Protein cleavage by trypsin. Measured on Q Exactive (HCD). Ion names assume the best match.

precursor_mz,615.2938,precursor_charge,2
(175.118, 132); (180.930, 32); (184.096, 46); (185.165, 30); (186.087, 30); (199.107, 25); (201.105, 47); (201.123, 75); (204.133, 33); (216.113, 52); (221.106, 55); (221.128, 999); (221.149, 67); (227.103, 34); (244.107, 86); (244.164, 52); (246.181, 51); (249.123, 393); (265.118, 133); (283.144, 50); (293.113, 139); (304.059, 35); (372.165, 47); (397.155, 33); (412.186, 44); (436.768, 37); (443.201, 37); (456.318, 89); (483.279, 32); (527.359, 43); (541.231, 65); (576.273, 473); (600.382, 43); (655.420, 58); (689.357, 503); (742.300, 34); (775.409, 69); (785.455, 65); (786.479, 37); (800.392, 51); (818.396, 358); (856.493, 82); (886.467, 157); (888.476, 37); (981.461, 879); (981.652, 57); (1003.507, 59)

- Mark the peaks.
  y1 175.118
y5 576.273
y6 689.357
y7 818.396
y8 981.461
b2 249.123
b3 412.186
b4 541.231
y7-18 800.392
a2 221.128
int. YE-28 265.118
int. YE 293.113

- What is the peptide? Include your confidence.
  {"TFYELGNTER": 0.99}

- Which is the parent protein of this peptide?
  Ancillary SecYEG translocon subunit/Cell division coordinator CpoB TPR domain-containing protein (aq_1247, O67290), residues 137 to 146.

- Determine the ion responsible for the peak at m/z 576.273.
  The signal at m/z 576.273 is annotated y5: the last 5 residues (GNTER), charge 1+.

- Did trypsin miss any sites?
  None present.